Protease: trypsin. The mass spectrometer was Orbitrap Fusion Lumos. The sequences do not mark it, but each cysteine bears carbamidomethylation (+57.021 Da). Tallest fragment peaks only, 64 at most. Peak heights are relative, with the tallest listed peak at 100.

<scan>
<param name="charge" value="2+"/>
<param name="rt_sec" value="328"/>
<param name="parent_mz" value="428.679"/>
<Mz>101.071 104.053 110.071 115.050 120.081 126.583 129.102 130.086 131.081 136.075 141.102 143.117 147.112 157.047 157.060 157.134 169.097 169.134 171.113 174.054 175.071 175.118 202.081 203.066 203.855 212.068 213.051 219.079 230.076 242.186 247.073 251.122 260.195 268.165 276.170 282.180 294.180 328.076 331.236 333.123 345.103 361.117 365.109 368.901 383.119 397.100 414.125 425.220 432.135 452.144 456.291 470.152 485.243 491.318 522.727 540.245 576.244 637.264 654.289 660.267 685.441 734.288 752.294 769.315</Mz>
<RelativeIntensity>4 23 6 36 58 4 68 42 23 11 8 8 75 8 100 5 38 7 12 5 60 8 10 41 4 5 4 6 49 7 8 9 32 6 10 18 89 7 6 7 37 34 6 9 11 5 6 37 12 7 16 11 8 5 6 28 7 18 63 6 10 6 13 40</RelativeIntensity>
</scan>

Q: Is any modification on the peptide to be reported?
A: None.

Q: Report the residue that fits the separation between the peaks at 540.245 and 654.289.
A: It works out to 114.044, which fits asparagine (N) (residue mass 114.043).

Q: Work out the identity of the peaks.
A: 147.112 y1+ | 294.180 y2+ | 425.220 y3+ | 540.245 y4+ | 654.289 y5+ | 769.315 y6+ | 203.066 b2+ | 432.135 b4+ | 129.102 y1-H2O+ | 130.086 y1-NH3+ | 276.170 y2-H2O+ | 637.264 y5-NH3+ | 752.294 y6-NH3+ | 414.125 b4-H2O+ | 175.071 a2+ | 202.081 internal DN-CO | 219.079 internal DM-CO | 230.076 internal DN | 247.073 internal DM | 345.103 internal DND | 361.117 internal NDM | 104.053 Imm-M | 120.081 Imm-F

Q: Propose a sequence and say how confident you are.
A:
- SDNDMFK: confident